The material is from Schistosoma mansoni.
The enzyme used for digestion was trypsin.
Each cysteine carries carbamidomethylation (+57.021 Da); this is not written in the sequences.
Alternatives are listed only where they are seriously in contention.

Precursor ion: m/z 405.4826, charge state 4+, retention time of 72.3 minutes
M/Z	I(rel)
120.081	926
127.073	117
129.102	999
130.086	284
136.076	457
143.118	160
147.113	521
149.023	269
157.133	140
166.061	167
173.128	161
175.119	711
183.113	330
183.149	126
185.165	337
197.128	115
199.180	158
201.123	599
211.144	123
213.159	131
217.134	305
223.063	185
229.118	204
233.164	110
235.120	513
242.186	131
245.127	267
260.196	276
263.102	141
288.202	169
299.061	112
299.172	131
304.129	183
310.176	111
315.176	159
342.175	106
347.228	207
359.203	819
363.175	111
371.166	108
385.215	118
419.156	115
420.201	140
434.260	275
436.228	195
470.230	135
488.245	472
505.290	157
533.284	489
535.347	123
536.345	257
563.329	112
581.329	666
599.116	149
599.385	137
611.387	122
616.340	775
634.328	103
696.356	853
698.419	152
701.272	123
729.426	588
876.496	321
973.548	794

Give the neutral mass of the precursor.
Neutral mass: 1617.901 Da; formula: (m/z − 1.00728) × 4.

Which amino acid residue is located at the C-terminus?
Arginine (R).

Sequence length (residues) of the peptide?
The peptide has 14 residues.

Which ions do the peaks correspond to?
y1 (175.12); y3 (359.20); y4 (488.25); y5 (616.34); y6 (729.43); y7 (876.50); y8 (973.55); b2 (211.14); b5 (533.28); y2-NH3 (245.13); y3-NH3 (342.18); y4-H2O (470.23); y10-H2O^2 (563.33); b6-NH3^2 (315.18); a2 (183.15); a5 (505.29); int QGL (299.17); int PHQ (363.18); int PHQG (420.20); int HQGL (436.23); imm F (120.08)

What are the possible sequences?
IPHQGLPFLKEPSR (99%)